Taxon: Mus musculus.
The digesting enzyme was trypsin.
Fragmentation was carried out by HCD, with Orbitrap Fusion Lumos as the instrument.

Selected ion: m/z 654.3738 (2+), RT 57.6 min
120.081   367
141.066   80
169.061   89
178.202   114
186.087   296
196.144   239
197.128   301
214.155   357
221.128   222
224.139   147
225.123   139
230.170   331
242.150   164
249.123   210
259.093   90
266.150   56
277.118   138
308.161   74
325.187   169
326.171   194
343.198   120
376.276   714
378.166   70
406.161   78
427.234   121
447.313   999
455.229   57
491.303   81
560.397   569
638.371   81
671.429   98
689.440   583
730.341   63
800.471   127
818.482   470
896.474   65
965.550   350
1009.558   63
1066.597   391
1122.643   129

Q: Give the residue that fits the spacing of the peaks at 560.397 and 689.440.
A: Here the gap is 129.043, a match for glutamate (E) with its residue mass of 129.043.

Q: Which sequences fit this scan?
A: QLTFEEIAK(tmt) (99%)

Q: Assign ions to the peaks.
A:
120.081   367 immonium F
141.066   80 ?
169.061   89 ?
178.202   114 ?
186.087   296 ?
196.144   239 ?
197.128   301 ?
214.155   357 a2
221.128   222 int TF-CO
224.139   147 b2-H2O
225.123   139 b2-NH3
230.170   331 tag ion
242.150   164 b2
249.123   210 int TF
259.093   90 int EE
266.150   56 ?
277.118   138 int FE
308.161   74 ?
325.187   169 b3-H2O
326.171   194 b3-NH3
343.198   120 b3
376.276   714 y1
378.166   70 int TFE
406.161   78 int FEE
427.234   121 ?
447.313   999 y2
455.229   57 ?
491.303   81 ?
560.397   569 y3
638.371   81 ?
671.429   98 y4-H2O
689.440   583 y4
730.341   63 b6-H2O
800.471   127 y5-H2O
818.482   470 y5
896.474   65 ?
965.550   350 y6
1009.558   63 ?
1066.597   391 y7
1122.643   129 ?

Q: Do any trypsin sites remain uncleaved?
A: No missed sites.

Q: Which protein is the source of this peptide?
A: 26S proteasome non-ATPase regulatory subunit 13 (Psmd13, Q9WVJ2), residues 290 to 298.

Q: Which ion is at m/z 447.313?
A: The ion observed at m/z 447.313 is y2. It represents the last 2 residues (AK), charge 1+.